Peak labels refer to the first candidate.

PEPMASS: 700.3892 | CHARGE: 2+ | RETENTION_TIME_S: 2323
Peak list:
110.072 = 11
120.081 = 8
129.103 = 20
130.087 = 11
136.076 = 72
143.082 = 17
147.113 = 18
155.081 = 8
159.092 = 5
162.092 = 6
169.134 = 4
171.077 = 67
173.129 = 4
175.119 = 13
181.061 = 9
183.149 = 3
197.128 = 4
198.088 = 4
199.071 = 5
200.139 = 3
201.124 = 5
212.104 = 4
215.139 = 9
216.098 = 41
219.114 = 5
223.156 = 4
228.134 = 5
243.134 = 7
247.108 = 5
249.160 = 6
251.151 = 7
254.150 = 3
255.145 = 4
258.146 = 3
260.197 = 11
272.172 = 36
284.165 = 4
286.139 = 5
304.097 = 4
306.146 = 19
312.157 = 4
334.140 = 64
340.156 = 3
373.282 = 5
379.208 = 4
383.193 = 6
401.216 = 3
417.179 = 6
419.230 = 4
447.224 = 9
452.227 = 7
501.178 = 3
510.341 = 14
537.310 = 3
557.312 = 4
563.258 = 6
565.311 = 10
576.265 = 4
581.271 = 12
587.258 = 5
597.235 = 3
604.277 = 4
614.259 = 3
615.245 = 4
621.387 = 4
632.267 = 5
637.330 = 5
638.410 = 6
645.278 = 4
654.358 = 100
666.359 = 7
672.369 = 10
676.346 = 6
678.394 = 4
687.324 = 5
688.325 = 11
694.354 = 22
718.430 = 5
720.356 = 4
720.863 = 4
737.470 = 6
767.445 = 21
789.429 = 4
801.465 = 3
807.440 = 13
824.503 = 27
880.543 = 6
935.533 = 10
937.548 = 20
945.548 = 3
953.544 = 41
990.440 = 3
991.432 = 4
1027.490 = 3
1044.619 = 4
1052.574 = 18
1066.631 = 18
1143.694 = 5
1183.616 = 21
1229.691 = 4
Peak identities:
m/z 147.113: y_1
m/z 260.197: y_2
m/z 373.282: y_3
m/z 510.341: y_4
m/z 737.470: y_6
m/z 824.503: y_7
m/z 953.544: y_8
m/z 1066.631: y_9
m/z 1229.691: y_10
m/z 171.077: b_2
m/z 334.140: b_3
m/z 447.224: b_4
m/z 576.265: b_5
m/z 1027.490: b_9
m/z 129.103: y_1-H2O
m/z 130.087: y_1-NH3
m/z 935.533: y_8-H2O
m/z 143.082: a_2
m/z 306.146: a_3
m/z 419.230: a_4
m/z 379.208: internal-QHI
m/z 452.227: internal-SVQH
m/z 110.072: immonium H
m/z 136.076: immonium Y
Likeliest peptide: [Delta:H(2)C(2)]-SGYIESVQHILK (fair, 80%)
Observed mass: 1398.764 Da

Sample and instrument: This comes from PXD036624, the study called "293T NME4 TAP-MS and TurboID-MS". The biological source of the sample is Homo sapiens. Conditions of this sample: strain: HEK293T; material: cells; treatment: bait: NME4. The enzyme used for digestion was trypsin. Acquisition details: instrument Q Exactive HF, fragmentation HCD.